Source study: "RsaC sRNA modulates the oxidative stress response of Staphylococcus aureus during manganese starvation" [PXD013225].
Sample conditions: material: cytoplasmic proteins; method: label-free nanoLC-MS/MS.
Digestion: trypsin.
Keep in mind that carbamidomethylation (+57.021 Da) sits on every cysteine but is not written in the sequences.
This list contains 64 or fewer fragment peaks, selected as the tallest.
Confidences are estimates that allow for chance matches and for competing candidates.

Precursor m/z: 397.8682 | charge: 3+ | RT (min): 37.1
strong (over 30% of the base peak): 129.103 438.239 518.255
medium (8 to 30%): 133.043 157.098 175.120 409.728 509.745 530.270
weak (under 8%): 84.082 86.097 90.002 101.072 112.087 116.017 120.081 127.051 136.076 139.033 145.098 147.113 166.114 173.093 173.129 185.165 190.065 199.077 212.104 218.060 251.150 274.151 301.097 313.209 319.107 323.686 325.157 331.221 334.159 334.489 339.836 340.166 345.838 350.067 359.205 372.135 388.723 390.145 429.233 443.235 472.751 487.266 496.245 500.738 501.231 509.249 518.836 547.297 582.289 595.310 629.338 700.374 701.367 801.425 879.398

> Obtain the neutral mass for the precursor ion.
Result 1190.583 Da; calc: (m/z − 1.00728) × 3.

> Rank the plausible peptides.
GVCGTAVSERR (prob. 0.99)

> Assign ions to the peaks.
y1+	175.120
y2+	331.221
y2++	166.114
y4+	547.297
y4++	274.151
y5++	323.686
y6++	359.205
y7++	409.728
y8++	438.239
y9++	518.255
y9+++	345.838
b2+	157.098
b10++	509.249
y2-H2O+	313.209
y3-NH3+	443.235
y4-NH3+	530.270
y5-NH3+	629.338
y6-NH3+	700.374
y7-NH3+	801.425
y8-H2O++	429.233
y9-NH3++	509.745
a2+	129.103
int TA-CO	145.098
int TA	173.093
int CG-CO	190.065
int CG	218.060
int CGT-H2O	301.097
int CGT	319.107
int CGTA	390.145
immonium R-NH3	112.087
immonium C(cam)	133.043